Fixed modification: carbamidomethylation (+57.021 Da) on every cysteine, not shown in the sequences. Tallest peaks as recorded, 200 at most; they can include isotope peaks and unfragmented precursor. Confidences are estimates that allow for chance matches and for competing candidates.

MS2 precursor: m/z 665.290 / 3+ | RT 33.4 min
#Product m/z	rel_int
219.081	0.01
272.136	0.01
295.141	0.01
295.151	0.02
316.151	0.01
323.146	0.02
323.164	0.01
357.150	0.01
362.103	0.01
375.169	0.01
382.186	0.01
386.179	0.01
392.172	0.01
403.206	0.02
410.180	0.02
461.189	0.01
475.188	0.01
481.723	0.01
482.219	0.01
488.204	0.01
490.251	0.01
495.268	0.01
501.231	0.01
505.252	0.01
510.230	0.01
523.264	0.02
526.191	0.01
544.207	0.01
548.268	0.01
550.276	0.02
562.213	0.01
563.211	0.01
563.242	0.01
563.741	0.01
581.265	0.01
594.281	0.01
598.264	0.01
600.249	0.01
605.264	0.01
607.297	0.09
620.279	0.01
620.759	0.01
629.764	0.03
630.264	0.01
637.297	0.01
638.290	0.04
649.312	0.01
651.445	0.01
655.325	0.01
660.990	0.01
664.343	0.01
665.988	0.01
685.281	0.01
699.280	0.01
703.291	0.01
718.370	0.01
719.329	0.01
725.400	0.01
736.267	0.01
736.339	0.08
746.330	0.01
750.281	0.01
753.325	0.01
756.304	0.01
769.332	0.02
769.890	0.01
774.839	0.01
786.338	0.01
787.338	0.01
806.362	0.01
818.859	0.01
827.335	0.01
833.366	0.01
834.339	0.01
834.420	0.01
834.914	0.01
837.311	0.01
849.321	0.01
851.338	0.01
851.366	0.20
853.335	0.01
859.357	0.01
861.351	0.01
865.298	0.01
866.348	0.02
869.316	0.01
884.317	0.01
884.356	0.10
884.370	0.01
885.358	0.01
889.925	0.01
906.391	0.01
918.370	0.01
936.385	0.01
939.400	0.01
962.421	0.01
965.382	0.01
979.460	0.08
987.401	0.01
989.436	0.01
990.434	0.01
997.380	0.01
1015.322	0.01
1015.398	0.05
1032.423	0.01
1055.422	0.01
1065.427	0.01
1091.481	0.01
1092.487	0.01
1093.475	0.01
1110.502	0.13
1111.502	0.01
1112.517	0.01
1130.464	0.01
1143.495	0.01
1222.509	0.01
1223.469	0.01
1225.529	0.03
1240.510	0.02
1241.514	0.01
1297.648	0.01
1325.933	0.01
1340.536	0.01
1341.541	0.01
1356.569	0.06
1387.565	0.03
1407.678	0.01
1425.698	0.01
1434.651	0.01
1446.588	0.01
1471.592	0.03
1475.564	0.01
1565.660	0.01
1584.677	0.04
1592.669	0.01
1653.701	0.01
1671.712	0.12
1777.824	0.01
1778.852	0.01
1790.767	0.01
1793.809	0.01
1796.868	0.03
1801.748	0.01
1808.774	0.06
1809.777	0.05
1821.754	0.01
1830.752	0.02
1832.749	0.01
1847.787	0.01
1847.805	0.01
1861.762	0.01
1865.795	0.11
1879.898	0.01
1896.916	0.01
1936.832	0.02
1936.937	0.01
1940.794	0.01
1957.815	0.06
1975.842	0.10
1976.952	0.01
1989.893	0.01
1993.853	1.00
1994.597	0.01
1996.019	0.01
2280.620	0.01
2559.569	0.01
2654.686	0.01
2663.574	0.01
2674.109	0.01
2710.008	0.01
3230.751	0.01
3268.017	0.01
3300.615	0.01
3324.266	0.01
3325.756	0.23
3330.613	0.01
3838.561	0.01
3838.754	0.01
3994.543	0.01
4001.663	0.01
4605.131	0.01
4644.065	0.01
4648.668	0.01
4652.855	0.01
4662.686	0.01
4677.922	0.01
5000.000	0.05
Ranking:
  GAGHSLDMDMKDEGFNNR [99%]
Modifications: none | Theoretical neutral mass: 1992.8418 Da | Intensity explained: 72% | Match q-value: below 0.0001 | Neutral mass: 1992.848 Da
Peaks accounted for: y2-NH3 272.136, a4 295.151, int. SLD 316.151, b4 323.146, int. DMD 362.103, int. DMK 375.169, a5 382.186, y3-NH3 386.179, b5-H2O 392.172, y3 403.206, b5 410.180, int. LDMD 475.188, y8-NH3++ 481.723, a6 495.268, b6-H2O 505.252, b6 523.264, y4 550.276, b11-H2O++ 563.242, b11-H2O++ 13C 563.741, y5 607.297, b7-H2O 620.279, b12-H2O++ 620.759, b12++ 629.764, b12++ 13C 630.264, b7 638.290, b13-H2O++ 685.281, y6 736.339, b8 769.332, y7-NH3 834.339, y7 851.366, b9-H2O 866.348, b9 884.356, b9 13C 885.358, y8 979.460, a10 987.401, b10-H2O 997.380, b10 1015.398, y9-NH3 1093.475, y9 1110.502, y9 13C 1111.502, b11 1143.495, y10 1225.529, b12-H2O 1240.510, b12-H2O 13C 1241.514, y11 1356.569, b13 1387.565, y12 1471.592, y13 1584.677, y14-H2O 1653.701, y14 1671.712, y15-H2O 1790.767, y15 1808.774, y15 13C 1809.777, y16-H2O 1847.787, y16 1865.795, y17 1936.832, p 1993.853

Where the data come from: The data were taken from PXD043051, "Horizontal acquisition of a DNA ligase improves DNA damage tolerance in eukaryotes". The specimen is from Adineta vaga. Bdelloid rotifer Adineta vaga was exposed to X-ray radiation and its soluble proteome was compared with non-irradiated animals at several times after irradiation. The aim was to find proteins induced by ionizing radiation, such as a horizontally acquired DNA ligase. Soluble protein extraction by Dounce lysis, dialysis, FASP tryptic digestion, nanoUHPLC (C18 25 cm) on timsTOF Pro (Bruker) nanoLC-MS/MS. Sample conditions: material: whole animal soluble protein extract. Digest: trypsin. MS instrument: timsTOF Pro.